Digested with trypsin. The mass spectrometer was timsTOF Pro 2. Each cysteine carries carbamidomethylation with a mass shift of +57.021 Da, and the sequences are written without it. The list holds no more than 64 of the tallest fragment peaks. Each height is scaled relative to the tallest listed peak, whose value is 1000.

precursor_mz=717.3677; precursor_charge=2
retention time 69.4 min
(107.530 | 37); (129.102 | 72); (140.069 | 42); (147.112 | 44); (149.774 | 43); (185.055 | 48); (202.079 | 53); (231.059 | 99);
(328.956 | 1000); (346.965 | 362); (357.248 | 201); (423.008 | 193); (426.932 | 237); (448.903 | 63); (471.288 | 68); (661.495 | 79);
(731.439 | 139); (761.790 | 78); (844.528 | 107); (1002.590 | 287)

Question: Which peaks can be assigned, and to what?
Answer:
147.11: y1
357.25: y3
471.29: y4
731.44: y6
844.53: y7
1002.59: y9
231.06: b2
129.10: y1-H2O

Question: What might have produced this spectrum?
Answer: DDNSGTLFINPIK
Chance of being right: 0.99

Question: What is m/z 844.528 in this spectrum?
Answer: The peak at m/z 844.528 comes from y7, that is, the last 7 residues (LFINPIK), charge 1+.

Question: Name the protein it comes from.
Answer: Xaa-Pro aminopeptidase (GSPATT00038069001, A0CFR1), residues 219 to 231.

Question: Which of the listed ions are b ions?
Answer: b2.